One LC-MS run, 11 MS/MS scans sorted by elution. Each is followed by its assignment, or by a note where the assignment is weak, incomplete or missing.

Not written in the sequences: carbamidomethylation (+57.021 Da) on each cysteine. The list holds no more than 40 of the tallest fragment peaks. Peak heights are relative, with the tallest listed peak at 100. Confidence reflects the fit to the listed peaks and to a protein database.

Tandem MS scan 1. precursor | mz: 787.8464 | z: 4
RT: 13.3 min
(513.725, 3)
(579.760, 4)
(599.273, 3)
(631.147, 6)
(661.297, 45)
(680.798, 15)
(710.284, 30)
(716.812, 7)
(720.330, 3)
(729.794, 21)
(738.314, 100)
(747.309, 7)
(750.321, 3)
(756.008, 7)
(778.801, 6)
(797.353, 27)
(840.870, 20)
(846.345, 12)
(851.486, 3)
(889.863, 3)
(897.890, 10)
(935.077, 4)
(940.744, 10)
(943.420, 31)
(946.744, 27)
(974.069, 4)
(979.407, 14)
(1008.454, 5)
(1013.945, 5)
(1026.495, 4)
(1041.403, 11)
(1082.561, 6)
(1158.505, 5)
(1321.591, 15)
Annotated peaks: 661.297 -> y14-H3PO4^2+, 943.420 -> y10-H3PO4, 710.284 -> y14^2+, 797.353 -> y17-H3PO4^2+, 840.870 -> y18-H3PO4^2+, 1321.591 -> y14-H3PO4, 979.407 -> y31^3+, 846.345 -> y17^2+, 1041.403 -> y10, 897.890 -> y19-H3PO4^2+, 1082.561 -> b12, 851.486 -> b9, 889.863 -> y18^2+, 720.330 -> y7
First choice: LVPRPGSGSSSGSSNSGSQPGSHPGS(ph)QSGSGER
Certainty: medium, 65%
Competing matches: LVPRPGSGSSSGSSNSGSQPGSHPGSQSGS(ph)GER (very low, 10%); LVPRPGSGSSSGSSNSGSQPGSHPGSQS(ph)GSGER (very low, 10%)
Localization is not certain.
Precursor neutral mass: 3147.356 Da

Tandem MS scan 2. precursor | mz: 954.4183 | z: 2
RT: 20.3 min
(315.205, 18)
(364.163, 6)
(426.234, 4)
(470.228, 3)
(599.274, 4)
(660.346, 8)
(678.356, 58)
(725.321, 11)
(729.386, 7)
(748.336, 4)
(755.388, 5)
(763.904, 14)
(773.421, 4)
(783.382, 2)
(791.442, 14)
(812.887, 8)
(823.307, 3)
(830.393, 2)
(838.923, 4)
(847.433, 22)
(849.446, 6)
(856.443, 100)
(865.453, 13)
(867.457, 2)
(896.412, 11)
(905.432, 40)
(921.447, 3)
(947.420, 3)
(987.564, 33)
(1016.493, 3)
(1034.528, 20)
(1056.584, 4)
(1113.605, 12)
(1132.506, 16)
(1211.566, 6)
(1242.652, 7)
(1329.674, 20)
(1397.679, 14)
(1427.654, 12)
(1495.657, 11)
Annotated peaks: 678.356 -> y6, 905.432 -> precursor-H3PO4^2+, 987.564 -> y9, 1329.674 -> y13-H3PO4, 315.205 -> y3, 1132.506 -> b11-H3PO4, 791.442 -> y7, 1427.654 -> y13, 1113.605 -> y11-H3PO4, 1495.657 -> b14-H3PO4, 812.887 -> y15-H3PO4^2+, 660.346 -> y6-H2O, 729.386 -> y14-H3PO4^2+, 1242.652 -> y12-H3PO4, 364.163 -> internal PHE, 1056.584 -> y10-H3PO4, 426.234 -> y4-H2O, 773.421 -> y7-H2O, 748.336 -> b14-H3PO4^2+, 599.274 -> b6-H3PO4, 823.307 -> b8-H3PO4
First choice: ANS(ph)KSEGS(ph)PVLPHEPAK
Certainty: high, 98%
Precursor neutral mass: 1906.822 Da
Stretches of unproven order: A1-K4, S5-S8, P9-V10, P12-E14, P15-K17

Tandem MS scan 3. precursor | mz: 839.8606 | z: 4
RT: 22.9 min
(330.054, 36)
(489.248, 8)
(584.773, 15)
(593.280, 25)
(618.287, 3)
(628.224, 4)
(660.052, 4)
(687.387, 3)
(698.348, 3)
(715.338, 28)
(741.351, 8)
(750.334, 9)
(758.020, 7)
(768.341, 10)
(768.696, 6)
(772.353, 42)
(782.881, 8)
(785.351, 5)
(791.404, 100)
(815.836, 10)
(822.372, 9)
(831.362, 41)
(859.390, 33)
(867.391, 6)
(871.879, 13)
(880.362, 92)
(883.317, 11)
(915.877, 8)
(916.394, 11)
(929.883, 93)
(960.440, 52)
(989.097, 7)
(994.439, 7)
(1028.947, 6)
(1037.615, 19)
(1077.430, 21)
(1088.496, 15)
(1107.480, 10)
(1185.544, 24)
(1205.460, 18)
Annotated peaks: 929.883 -> b16^2+, 880.362 -> b15^2+, 960.440 -> y9, 772.353 -> y7, 831.362 -> b15-H3PO4^2+, 859.390 -> y8, 715.338 -> y6, 593.280 -> y11^2+, 1185.544 -> y11, 1077.430 -> b19-H2O^2+, 1205.460 -> b10, 584.773 -> y11-NH3^2+, 1088.496 -> y10, 883.317 -> b7, 815.836 -> b14^2+, 1107.480 -> b10-H3PO4, 489.248 -> y4, 785.351 -> b7-H3PO4, 618.287 -> y5
First choice: RSS(ph)EEVDGQHPAQEEVPESPQTSGPEAENR
Certainty: low, 45%
Competing matches: RS(ph)SEEVDGQHPAQEEVPESPQTSGPEAENR (low, 45%)
Localization is not certain.
Precursor neutral mass: 3355.413 Da

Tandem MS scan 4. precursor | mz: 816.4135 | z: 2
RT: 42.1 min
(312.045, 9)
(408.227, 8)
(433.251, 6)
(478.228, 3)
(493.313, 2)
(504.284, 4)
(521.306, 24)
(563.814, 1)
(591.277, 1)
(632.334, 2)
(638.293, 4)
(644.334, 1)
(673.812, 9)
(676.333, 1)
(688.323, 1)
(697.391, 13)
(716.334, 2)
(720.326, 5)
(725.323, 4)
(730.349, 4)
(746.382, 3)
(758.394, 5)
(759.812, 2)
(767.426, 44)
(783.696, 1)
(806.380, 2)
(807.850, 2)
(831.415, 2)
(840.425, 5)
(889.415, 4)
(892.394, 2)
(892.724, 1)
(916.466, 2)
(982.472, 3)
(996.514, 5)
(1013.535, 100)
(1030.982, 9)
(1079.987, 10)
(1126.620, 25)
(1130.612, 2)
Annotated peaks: 1013.535 -> y10, 767.426 -> precursor-H3PO4^2+, 1126.620 -> y11, 521.306 -> b6-H3PO4, 697.391 -> y14^2+, 408.227 -> b5-H3PO4, 996.514 -> y10-NH3, 746.382 -> y7, 982.472 -> b10-H2O, 716.334 -> b7, 632.334 -> y6, 563.814 -> y11^2+
First choice: AS(ph)PGLLPVANGNSLNK
Certainty: fairly high, 90%
Precursor neutral mass: 1630.812 Da
Stretches of unproven order: A1-S2, P3-L5, V8-A9, G11-K16

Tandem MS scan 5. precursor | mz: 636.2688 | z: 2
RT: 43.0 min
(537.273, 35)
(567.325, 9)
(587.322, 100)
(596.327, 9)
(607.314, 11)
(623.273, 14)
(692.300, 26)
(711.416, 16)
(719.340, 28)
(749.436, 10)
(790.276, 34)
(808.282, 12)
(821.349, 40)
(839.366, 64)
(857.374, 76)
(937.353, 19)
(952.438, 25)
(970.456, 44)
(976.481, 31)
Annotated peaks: 839.366 -> b7-H3PO4, 790.276 -> b6, 976.481 -> y8, 692.300 -> b6-H3PO4, 937.353 -> b7
First choice: S(ph)QSLLT(ph)FSTK
Certainty: low, 45%
Competing matches: S(ph)QS(ph)LLTFSTK (very low, 25%); S(ph)QSLLTFS(ph)TK (very low, 10%); S(ph)QSLLTFST(ph)K (very low, 5%)
Localization is not certain.
Precursor neutral mass: 1270.523 Da

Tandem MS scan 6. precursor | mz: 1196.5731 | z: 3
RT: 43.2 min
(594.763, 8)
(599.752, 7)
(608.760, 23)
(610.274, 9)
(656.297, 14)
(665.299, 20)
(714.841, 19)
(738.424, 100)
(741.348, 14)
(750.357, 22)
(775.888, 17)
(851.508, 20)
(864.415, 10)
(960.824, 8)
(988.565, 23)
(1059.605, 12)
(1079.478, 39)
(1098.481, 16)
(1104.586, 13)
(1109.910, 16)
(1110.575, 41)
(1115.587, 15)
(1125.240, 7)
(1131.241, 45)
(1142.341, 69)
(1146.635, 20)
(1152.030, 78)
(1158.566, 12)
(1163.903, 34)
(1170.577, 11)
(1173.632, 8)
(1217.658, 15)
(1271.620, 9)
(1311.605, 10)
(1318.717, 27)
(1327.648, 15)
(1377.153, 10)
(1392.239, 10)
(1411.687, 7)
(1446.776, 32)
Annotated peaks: 738.424 -> y8, 1163.903 -> precursor-H3PO4^3+, 1446.776 -> y15, 1318.717 -> y14, 988.565 -> y10, 1146.635 -> y12, 851.508 -> y9, 1059.605 -> y11, 1271.620 -> b11-H3PO4
First choice: SS(ph)PQLDPLRKS(ph)PTM(ox)EQAVQTASAHLPAPAAVGR
Certainty: low, 40%
Competing matches: S(ph)SPQLDPLRKS(ph)PTM(ox)EQAVQTASAHLPAPAAVGR (very low, 30%); S(ph)S(ph)PQLDPLRKSPTM(ox)EQAVQTASAHLPAPAAVGR (very low, 10%)
Localization is not certain.
Precursor neutral mass: 3586.697 Da

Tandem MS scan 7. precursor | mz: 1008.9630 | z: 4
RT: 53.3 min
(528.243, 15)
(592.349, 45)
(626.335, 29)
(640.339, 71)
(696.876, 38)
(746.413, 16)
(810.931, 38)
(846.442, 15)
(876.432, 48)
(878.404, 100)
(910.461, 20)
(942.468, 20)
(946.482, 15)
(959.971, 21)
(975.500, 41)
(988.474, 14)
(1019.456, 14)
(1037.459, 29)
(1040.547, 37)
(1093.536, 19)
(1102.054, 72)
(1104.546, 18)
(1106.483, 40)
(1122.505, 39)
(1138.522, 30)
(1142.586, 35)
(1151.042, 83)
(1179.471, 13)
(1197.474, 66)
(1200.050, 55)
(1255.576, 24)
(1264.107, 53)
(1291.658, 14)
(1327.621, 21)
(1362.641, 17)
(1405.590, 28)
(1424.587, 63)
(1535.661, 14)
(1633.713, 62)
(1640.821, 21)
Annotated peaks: 1151.042 -> y20-H3PO4^2+, 1197.474 -> b11, 1633.713 -> y28-NH3^2+, 1200.050 -> y20^2+, 1037.459 -> b10, 1255.576 -> b23^2+, 946.482 -> y8-NH3, 1535.661 -> b27^2+, 1019.456 -> b10-H2O, 1179.471 -> b11-H2O
First choice: EGPTDHLESACPLNLPLQNNHTAADMY(ph)LS(ph)PVRSPK
Certainty: very low, 25%
Competing matches: EGPTDHLESACPLNLPLQNNHTAADMY(ph)LSPVRS(ph)PK (very low, 15%); EGPTDHLESACPLNLPLQNNHTAADMYLS(ph)PVRS(ph)PK (very low, 10%)
Localization is not certain.
Precursor neutral mass: 4031.823 Da

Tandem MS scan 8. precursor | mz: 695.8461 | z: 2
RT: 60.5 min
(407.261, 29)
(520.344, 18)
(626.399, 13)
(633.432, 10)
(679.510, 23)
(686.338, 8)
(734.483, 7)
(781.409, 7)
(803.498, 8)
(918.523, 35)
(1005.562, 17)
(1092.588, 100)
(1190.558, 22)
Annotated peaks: 1092.588 -> y10-H3PO4, 918.523 -> y8-H3PO4, 407.261 -> y3, 1190.558 -> y10, 520.344 -> y4, 633.432 -> y5, 803.498 -> y7-H3PO4
First choice: SLSSDS(ph)TLLLFK
Certainty: fairly high, 85%
Competing matches: SLSSDST(ph)LLLFK (very low, 5%); SLSS(ph)DSTLLLFK (very low, 5%)
Localization is not certain.
Precursor neutral mass: 1389.678 Da
Stretches of unproven order: S1-L2, S3-T7, L10-K12

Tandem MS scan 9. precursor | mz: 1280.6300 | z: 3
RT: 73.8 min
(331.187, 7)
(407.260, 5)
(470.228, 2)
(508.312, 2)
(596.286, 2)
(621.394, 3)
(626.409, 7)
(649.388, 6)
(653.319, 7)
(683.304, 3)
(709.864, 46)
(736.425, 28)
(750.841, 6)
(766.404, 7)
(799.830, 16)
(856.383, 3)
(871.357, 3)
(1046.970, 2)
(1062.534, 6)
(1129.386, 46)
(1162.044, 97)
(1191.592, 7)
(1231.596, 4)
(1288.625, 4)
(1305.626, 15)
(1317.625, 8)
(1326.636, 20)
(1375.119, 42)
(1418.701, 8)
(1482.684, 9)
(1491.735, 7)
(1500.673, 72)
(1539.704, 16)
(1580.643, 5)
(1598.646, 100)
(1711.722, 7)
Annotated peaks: 1598.646 -> y14, 1500.673 -> y14-H3PO4, 1375.119 -> y24^2+, 1539.704 -> y27^2+, 799.830 -> y14^2+, 1711.722 -> y15, 750.841 -> y14-H3PO4^2+, 649.388 -> b6, 1580.643 -> y14-H2O, 407.260 -> internal PPVL, 856.383 -> y15^2+, 621.394 -> a6, 871.357 -> y8, 508.312 -> internal PPVLT
First choice: LLEPPVLTLDPNDENLILEIPDEKEEATSNS(ph)PSK
Certainty: low, 40%
Competing matches: LLEPPVLTLDPNDENLILEIPDEKEEATSNSPS(ph)K (very low, 10%); LLEPPVLTLDPNDENLILEIPDEKEEATS(ph)NSPSK (very low, 5%)
Localization is not certain.
Precursor neutral mass: 3838.868 Da

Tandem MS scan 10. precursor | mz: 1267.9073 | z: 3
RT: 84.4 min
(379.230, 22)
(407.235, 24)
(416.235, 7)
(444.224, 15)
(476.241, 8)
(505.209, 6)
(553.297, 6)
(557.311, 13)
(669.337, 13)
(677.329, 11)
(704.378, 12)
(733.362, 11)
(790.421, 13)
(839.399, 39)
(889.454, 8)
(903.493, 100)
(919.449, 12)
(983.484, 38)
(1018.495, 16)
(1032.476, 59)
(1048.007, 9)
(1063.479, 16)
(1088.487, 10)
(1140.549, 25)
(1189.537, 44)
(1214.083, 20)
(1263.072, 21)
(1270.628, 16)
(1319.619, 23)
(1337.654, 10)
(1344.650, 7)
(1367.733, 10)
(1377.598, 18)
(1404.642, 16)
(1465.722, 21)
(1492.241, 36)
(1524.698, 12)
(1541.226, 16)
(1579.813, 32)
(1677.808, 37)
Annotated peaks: 903.493 -> y9, 1032.476 -> y20^2+, 1189.537 -> y23^2+, 839.399 -> y16^2+, 983.484 -> y20-H3PO4^2+, 1677.808 -> y16, 1492.241 -> y29-H3PO4^2+, 1579.813 -> y16-H3PO4, 1140.549 -> y23-H3PO4^2+, 407.235 -> b4-H3PO4, 1319.619 -> y25^2+, 1465.722 -> y14, 1263.072 -> y24^2+, 1214.083 -> y24-H3PO4^2+, 1541.226 -> y29^2+, 1270.628 -> y25-H3PO4^2+, 444.224 -> internal PQAF, 790.421 -> y16-H3PO4^2+, 669.337 -> y12^2+, 557.311 -> internal PQAFL, 919.449 -> b9-H3PO4, 704.378 -> internal PQAFLF, 733.362 -> y14^2+, 1367.733 -> y14-H3PO4, 1088.487 -> y21-NH3^2+, 1337.654 -> y12, 1048.007 -> y21-H3PO4^2+, 553.297 -> y5, 505.209 -> b4
First choice: (pyro)-QIS(ph)ISEPQAFLFGQEPSSDPDGAPRT(ph)PPGVTFSAK
Certainty: medium, 70%
Competing matches: (pyro)-QISIS(ph)EPQAFLFGQEPSSDPDGAPRT(ph)PPGVTFSAK (very low, 20%)
Localization is not certain.
Precursor neutral mass: 3800.700 Da

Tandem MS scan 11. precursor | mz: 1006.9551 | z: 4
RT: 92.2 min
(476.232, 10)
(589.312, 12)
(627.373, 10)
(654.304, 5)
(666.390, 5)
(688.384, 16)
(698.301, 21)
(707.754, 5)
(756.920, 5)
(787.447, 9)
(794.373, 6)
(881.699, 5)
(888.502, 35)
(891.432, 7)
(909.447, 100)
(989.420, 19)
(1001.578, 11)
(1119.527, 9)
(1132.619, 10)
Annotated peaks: 888.502 -> y8, 688.384 -> y6, 589.312 -> y5, 1001.578 -> y9, 476.232 -> y4, 1132.619 -> y10, 787.447 -> y7
First choice: LNTLEPLEDQDLPMNELDES(ph)EEEEMITVVLEEAK
Certainty: low, 40%
Competing matches: LNT(ph)LEPLEDQDLPMNELDESEEEEMITVVLEEAK (very low, 20%)
Localization is not certain.
Precursor neutral mass: 4023.791 Da

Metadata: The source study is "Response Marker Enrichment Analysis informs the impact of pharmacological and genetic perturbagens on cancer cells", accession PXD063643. Material from Homo sapiens was analysed. Conditions of this sample: strain: P31/FUJ; material: acute myeloid leukaemia cell line cells; health: acute myeloid leukaemia; treatment: cytarabine; dose: 2 µM; time: 24 h; extract: phosphopeptide enrichment (TiO2). Enzyme used for proteolysis: trypsin. Spectrometer: Q Exactive.